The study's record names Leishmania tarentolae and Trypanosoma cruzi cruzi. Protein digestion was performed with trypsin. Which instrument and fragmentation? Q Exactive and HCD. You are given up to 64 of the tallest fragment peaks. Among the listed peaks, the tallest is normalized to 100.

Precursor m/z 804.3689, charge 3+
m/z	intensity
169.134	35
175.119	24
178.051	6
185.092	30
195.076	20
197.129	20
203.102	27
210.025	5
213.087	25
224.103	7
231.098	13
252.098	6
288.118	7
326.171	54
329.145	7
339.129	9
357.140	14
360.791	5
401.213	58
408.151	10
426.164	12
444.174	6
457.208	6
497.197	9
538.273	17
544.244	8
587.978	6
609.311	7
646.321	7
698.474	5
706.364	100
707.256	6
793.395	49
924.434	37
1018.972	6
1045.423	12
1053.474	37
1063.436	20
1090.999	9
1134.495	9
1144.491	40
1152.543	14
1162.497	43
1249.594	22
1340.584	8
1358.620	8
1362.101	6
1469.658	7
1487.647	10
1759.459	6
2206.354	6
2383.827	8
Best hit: ETGSSASGDRDVPVEMSPAHPER (very high, 99%)
Chemical formula: C97H155N31O39S
Error: +1.2 ppm
Share of listed intensity explained: 84%
Bond coverage: 14 of 22
Neutral mass: 2410.085 Da
Peak annotations: 706.364 y6+, 401.213 y3+, 326.171 int(PVE), 793.395 y7+, 1162.497 b12+, 1144.491 b12-H2O+, 924.434 y8+, 1053.474 y9+, 169.134 int(VP-CO), 185.092 int(SP), 203.102 a2+, 213.087 b2-H2O+, 175.119 y1+, 1249.594 y11+, 1063.436 b11+, 197.129 int(VP), 538.273 y4+, 1152.543 y10+, 357.140 b4-H2O+, 231.098 b2+, 1045.423 b11-H2O+, 1487.647 b15+, 1134.495 a12+, 1090.999 y21++, 544.244 int(PVEMS), 1358.620 b14+, 609.311 y5+, 1469.658 b15-H2O+, 288.118 b3+, 1018.972 y19++, 457.208 int(PVEM), 444.174 b5-H2O+